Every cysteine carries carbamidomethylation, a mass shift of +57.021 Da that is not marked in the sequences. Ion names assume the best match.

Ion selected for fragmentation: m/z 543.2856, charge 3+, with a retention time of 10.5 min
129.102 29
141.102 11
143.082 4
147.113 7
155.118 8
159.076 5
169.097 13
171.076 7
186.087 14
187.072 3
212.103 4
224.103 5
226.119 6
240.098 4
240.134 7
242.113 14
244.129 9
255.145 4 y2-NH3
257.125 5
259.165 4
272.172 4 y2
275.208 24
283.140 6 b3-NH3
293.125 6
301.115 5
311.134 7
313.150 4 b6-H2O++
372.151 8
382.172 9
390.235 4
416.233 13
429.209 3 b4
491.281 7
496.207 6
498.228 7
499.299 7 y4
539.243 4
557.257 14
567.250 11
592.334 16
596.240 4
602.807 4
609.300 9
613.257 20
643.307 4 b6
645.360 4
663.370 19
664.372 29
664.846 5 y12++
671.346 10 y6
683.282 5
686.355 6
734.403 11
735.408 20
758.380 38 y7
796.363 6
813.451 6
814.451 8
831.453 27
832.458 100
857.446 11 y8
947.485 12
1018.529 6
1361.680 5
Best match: NGKEVDKVSGDNIPR 90%
PTMs: none
Monoisotopic mass: 1626.8325 Da
Error: +1.5 ppm
Intensity explained: 14%
Organism: Sordaria macrospora
Measured neutral mass: 1626.835 Da
Order taken from the database: N1-K3, V5-D6, G10-D11, N12-I13, P14-R15

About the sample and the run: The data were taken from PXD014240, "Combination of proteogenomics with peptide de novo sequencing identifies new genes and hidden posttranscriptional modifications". The sample was taken from Sordaria macrospora. The protein sample was treated with trypsin for digestion.